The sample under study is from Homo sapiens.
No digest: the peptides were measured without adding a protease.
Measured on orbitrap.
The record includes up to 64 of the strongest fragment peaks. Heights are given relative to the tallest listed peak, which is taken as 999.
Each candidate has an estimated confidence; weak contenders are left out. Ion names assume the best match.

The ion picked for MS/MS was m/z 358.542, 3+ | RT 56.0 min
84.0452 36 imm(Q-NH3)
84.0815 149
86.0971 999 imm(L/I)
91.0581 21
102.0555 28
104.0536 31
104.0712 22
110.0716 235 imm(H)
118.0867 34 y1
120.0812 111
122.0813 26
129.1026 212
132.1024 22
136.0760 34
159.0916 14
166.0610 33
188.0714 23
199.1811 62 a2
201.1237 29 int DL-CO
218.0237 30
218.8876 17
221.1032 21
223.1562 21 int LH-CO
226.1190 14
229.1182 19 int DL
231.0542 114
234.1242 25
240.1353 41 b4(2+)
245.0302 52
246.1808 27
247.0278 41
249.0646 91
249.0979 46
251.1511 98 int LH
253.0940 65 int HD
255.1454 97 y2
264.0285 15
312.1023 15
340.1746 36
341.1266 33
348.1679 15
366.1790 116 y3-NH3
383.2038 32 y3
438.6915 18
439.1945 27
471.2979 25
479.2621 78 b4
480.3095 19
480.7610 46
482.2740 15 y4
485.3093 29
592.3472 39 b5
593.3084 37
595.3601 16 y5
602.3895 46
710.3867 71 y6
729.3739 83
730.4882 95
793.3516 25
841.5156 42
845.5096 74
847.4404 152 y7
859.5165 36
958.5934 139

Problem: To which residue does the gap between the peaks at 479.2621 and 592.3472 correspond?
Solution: The gap equals 113.0851 and corresponds to leucine or isoleucine (L/I), which has a residue mass of 113.0841.

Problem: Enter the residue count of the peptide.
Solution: Number of residues: 9.

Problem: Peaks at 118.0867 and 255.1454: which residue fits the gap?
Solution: Taking the difference yields 137.0587, in agreement with histidine (H), residue mass 137.0589.

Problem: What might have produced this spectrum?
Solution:
- LLHDLVQHV | secure

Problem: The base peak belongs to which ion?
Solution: m/z 86.0971 is identified as imm(L/I), representing the immonium ion of leucine or isoleucine.

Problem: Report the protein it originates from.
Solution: E3 ubiquitin-protein ligase HACE1 (HACE1, Q8IYU2), residues 146 to 154.

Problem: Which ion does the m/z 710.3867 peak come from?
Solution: The m/z 710.3867 peak is y6, meaning the last 6 residues (DLVQHV), charge 1+.

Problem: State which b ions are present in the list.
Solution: b4 and b5.